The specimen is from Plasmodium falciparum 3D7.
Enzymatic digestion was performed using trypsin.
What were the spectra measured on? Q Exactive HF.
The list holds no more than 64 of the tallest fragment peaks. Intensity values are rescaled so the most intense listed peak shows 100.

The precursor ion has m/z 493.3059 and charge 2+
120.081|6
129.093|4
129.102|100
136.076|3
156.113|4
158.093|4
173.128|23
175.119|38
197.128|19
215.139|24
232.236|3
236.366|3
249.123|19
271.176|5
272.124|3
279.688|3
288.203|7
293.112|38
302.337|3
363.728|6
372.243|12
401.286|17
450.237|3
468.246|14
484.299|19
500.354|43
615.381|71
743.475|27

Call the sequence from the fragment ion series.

Since the precursor at m/z 493.3059 has charge 2+, its neutral mass is 984.597 Da.

Reading from the C-terminal end, the y series starts at water plus a proton (19.018):
y1 175.119: +156.101 = R
y2 288.203: +113.084 = L/I
y3 401.286: +113.083 = L/I
y4 500.354: +99.068 = V
y5 615.381: +115.027 = D
y6 743.475: +128.094 = K
Gap from the last y ion to MH+: 242.13 = a gap, perhaps E + L/I, or K + N

These singly charged ions give only part of the sequence: [242.13]KDVLLR. L stands for leucine or isoleucine, which have the same mass.

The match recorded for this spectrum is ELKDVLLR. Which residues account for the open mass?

242.13: EL, 242.127 by calculation
The whole peptide comes to 984.597 Da, against 984.597 measured.

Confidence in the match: very high
What each peak is: 158.09 (y1-NH3+), 175.12 (y1+), 215.14 (a2+), 271.18 (y2-NH3+), 288.20 (y2+), 363.73 (y6-NH3++), 372.24 (y6++), 401.29 (y3+), 468.25 (b4-H2O+), 484.30 (parent-H2O++), 500.35 (y4+), 615.38 (y5+), 743.48 (y6+)